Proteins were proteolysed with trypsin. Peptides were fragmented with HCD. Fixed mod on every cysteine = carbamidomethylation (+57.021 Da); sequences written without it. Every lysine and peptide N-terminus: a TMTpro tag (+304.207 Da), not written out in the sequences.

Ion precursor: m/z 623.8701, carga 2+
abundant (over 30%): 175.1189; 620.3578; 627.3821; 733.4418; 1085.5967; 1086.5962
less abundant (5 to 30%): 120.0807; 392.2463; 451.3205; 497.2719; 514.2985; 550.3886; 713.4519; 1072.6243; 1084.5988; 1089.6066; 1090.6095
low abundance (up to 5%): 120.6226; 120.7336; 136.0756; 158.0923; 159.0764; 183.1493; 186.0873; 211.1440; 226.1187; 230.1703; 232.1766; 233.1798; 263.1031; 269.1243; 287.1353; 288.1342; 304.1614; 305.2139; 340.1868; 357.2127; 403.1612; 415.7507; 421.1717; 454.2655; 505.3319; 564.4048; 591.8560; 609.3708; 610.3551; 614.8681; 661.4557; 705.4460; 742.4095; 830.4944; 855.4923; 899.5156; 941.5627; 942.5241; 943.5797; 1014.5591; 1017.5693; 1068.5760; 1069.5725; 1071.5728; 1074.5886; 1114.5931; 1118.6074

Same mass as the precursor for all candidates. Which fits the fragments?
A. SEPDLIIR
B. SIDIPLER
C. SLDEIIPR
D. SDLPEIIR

Final answer: B, SIDIPLER. Matched b and y ions: 4 for A, 13 for B, 8 for C and 6 for D.

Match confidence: 99%
Peak identities: y(1) (175.12); y(2) (304.16); y(4) (514.30); y(5) (627.38); y(6) (742.41); y(7) (855.49); b(1) (392.25); b(2) (505.33); b(3) (620.36); b(4) (733.44); b(5) (830.49); b(6) (943.58); b(7) (1072.62); y(1)-NH3 (158.09); y(2)-NH3 (287.14); y(4)-NH3 (497.27); y(5)-H2O (609.37); y(5)-NH3 (610.36); a(4) (705.45); parent-H2O^2+ (614.87); internal IP-CO (183.15); internal IP (211.14); internal PLE (340.19); cleaved tag (305.21)